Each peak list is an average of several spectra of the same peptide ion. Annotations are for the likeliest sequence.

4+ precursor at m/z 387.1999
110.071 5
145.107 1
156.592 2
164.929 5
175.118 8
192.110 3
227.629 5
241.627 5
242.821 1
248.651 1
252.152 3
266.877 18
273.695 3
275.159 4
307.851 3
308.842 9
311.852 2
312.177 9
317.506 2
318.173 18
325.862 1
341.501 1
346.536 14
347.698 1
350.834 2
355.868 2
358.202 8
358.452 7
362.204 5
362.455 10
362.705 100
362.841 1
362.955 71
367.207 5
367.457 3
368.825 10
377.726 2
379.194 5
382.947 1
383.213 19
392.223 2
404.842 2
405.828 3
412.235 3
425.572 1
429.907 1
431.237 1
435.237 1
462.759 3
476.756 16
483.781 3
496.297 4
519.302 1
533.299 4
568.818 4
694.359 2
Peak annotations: y(1) +R (175.118), y(2) +H (312.177), y(2)^2 (156.592), y(3) +A (383.213), y(3)^2 (192.110), y(4) +I (496.297), y(4)^2 (248.651), b(3)^2 +(+144.10)-EAH (241.627), b(4)^2 +K(+144.10) (377.726), b(4)^3 (252.152), b(6)^3 +S(+79.97)E (350.834), y(6)-H3PO4 (694.359), y(7)-H3PO4^2 (483.781), b(5)-H3PO4^2 (412.235), b(6)-H3PO4^2 (476.756), b(7)-H3PO4^2 (533.299), b(8)-H3PO4^2 (568.818), p-H3PO4^4 (362.705), imm. H (110.071), whole tag (145.107), p-H3PO4^4 M+1 (362.955)
Assignment: (+144.10)-EAHK(+144.10)S(+79.97)EIAHR (confidence 0.99)
Mods: an iTRAQ 4-plex tag on the N-terminus, an iTRAQ 4-plex tag on K4 and phosphorylation on S5
Theoretical neutral mass: 1544.7704 Da
Share of listed intensity explained: 62%
Protein: Albumin (Alb, P07724)
Organism: Mus musculus
Order not shown by the fragments: E1-H3, S5-E6

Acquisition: Species of origin: Mus musculus. Fragmentation was carried out by HCD.